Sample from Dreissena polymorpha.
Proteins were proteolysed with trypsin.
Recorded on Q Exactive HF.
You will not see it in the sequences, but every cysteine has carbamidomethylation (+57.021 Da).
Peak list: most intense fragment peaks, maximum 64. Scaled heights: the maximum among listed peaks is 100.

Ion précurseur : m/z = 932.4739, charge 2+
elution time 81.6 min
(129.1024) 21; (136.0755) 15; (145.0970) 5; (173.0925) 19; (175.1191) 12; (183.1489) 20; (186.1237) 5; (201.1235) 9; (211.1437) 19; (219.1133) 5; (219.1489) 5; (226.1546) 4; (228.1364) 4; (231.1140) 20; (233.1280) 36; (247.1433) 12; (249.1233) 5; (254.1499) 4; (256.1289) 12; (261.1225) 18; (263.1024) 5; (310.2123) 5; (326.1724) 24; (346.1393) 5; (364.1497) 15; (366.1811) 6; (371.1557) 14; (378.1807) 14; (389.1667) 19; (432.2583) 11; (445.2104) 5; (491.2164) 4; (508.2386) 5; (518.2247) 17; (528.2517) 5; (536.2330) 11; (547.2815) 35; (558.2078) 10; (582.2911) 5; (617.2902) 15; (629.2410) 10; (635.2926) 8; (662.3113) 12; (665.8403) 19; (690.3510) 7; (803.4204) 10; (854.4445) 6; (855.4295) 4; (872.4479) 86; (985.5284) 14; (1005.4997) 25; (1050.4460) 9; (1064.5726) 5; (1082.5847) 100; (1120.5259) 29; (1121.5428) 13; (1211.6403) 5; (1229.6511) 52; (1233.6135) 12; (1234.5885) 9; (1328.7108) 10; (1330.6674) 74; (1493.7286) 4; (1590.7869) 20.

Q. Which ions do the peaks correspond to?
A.
y1-H2O+	129.1024
a2+	145.0970
b2+	173.0925
internal PL-CO	183.1489
internal PL	211.1437
internal FV-CO	219.1489
internal FV	247.1433
b3-H2O+	256.1289
internal DF	263.1024
internal PLD	326.1724
internal TDF-H2O	346.1393
internal TDF	364.1497
b4-H2O+	371.1557
b4+	389.1667
a5+	508.2386
b5-H2O+	518.2247
b5+	536.2330
y7+	547.2815
b6-H2O+	617.2902
b6+	635.2926
y8+	662.3113
y10-H2O+	854.4445
y10-NH3+	855.4295
y10+	872.4479
y11+	985.5284
y12-H2O+	1064.5726
y12+	1082.5847
y13-H2O+	1211.6403
y13+	1229.6511
y14+	1328.7108
y16+	1590.7869

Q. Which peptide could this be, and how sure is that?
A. TATDFVFPLPLDGGAAGSK - 99%